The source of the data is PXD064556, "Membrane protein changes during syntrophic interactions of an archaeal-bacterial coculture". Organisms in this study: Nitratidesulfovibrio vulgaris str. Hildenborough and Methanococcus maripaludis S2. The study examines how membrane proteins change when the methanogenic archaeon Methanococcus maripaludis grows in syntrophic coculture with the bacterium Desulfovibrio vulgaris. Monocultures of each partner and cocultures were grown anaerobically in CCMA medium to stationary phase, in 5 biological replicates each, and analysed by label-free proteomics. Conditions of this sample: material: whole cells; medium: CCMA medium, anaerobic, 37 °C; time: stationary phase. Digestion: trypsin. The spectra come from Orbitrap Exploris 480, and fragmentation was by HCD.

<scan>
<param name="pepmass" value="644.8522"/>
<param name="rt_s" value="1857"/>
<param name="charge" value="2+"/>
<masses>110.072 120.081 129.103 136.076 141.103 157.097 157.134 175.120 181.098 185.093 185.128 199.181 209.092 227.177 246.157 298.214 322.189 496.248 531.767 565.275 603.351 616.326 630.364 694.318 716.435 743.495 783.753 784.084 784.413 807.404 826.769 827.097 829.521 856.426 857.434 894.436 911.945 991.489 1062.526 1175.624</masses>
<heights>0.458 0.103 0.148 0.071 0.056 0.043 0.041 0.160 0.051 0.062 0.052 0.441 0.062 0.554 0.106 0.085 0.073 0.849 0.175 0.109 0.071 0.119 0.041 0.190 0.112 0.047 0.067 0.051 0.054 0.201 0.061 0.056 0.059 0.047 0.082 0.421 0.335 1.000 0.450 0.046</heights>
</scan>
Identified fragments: y1 +R = 175.120, y2 +F = 322.189, y4 +NE = 565.275, y5 +E = 694.318, y6 +L = 807.404, y7 +S = 894.436, y8 +P = 991.489, y8++ = 496.248, y9 +A = 1062.526, y9++ = 531.767, b2 +LL = 227.177, b3 +A = 298.214, a2 = 199.181, int. PS-CO = 157.097, int. LA-CO = 157.134, int. PS = 185.093, int. LA = 185.128, imm(F) = 120.081
Match: LLAPSLENEFR
Conf.: near certain
Other possibilities: none close
Molecular formula: C58H93N15O18 | Explained intensity: 69% | Cleavages seen: 8 of 10 | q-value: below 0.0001 | Source protein: S1 RNA binding domain protein (DVU_2246, Q729V2) | Organism: Nitratidesulfovibrio vulgaris | Observed mass: 1287.690 Da | Residues whose order the peaks leave open: N8-E9